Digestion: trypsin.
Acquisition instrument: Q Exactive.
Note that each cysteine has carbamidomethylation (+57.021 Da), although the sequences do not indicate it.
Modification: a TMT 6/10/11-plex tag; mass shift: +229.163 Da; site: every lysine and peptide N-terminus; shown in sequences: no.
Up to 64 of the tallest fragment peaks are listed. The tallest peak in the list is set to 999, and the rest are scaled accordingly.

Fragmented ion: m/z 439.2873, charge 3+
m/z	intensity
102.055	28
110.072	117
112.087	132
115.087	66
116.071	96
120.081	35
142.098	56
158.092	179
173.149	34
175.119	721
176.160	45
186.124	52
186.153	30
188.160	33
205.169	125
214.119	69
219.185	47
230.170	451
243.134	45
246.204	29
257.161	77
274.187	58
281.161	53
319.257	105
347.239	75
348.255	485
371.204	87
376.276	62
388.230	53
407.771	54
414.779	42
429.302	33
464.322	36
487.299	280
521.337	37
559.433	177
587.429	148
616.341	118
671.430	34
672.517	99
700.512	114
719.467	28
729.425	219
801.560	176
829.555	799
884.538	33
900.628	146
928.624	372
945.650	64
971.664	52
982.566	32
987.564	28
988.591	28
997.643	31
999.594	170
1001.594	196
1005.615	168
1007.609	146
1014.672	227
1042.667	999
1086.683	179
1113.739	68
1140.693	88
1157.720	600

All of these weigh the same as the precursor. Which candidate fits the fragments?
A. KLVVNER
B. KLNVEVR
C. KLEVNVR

Select C (KLEVNVR).

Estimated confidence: 99%
Annotated peaks:
- 175.12: y1 +R
- 274.19: y2 +V
- 388.23: y3 +N
- 487.30: y4 +V
- 616.34: y5 +E
- 729.43: y6 +L
- 587.43: b1 +K
- 700.51: b2 +L
- 829.56: b3 +E
- 928.62: b4 +V
- 1042.67: b5 +N
- 158.09: y1-NH3
- 257.16: y2-NH3
- 371.20: y3-NH3
- 559.43: a1
- 672.52: a2
- 801.56: a3
- 900.63: a4
- 1014.67: a5
- 186.12: int. VN-CO
- 214.12: int. VN
- 243.13: int. LE
- 102.06: Imm-E
- 112.09: Imm-R-NH3
- 230.17: whole tag